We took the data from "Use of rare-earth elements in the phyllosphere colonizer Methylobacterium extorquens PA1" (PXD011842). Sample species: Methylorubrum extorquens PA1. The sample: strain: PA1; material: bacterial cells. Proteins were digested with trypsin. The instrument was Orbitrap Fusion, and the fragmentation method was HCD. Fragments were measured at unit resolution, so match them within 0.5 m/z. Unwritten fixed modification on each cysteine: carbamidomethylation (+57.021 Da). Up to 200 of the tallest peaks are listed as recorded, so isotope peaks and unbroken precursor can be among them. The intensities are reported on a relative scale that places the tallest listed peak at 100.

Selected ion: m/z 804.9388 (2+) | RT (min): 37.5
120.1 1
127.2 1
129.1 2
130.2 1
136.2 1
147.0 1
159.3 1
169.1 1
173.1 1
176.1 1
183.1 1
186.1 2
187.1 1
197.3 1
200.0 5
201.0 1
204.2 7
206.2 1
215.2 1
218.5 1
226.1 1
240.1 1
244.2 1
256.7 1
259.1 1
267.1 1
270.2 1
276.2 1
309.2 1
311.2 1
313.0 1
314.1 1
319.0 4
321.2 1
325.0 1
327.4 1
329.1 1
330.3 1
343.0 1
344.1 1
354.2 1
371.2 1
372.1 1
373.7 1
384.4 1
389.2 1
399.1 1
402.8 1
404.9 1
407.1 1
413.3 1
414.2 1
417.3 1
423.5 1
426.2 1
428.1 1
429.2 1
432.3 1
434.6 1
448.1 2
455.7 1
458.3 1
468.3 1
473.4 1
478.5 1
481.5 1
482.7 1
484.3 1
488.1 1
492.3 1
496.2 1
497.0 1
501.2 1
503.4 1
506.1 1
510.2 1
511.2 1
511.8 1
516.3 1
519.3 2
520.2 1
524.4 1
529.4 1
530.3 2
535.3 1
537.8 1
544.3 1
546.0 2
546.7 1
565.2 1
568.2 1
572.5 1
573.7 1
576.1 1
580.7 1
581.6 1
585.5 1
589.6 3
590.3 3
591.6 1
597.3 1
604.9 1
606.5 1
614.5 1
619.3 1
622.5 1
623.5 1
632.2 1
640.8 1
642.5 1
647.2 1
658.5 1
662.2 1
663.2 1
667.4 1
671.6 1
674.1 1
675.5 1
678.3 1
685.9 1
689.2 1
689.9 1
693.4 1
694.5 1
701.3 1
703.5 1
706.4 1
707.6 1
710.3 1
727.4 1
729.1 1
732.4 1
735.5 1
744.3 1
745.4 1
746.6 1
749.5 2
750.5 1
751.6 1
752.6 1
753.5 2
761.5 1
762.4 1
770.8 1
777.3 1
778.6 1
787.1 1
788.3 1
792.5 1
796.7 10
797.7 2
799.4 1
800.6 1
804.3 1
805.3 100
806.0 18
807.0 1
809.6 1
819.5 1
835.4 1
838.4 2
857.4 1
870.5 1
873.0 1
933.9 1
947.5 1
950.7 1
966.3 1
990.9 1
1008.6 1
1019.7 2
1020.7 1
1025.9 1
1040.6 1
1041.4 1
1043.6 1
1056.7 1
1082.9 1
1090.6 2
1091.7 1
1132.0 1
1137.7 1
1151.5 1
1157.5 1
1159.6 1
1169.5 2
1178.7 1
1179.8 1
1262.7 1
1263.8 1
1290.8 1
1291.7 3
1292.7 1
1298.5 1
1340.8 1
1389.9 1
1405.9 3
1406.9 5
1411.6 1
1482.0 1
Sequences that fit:
- LREPAGQGPIASIDGK (99%)
PTMs: none
Calculated mass: 1607.8631 Da
Precursor error: -0.0 ppm
Bond coverage: 10 of 15
Protein: NADH-quinone oxidoreductase subunit D (nuoD, A9W1N0)
Protein positions: 280-295
Species: Methylorubrum extorquens
Stretches of unproven order: L1-R2, E3-P4, A5-Q7, G15-K16
Fragment annotation: 129.1 (y1-H2O), 186.1 (y2-H2O), 204.2 (y2), 270.2 (b2), 319.0 (y3), 371.2 (a3), 432.3 (y4), 496.2 (b4), 519.3 (y5), 520.2 (y5 iso1), 589.6 (b12++), 590.3 (y6), 606.5 (b6-H2O), 703.5 (y7), 792.5 (b8-NH3), 800.6 (y8), 809.6 (b8), 857.4 (y9), 1019.7 (b10), 1020.7 (b10 iso1), 1090.6 (b11), 1091.7 (b11 iso1), 1159.6 (b12-H2O), 1290.8 (b13), 1405.9 (b14)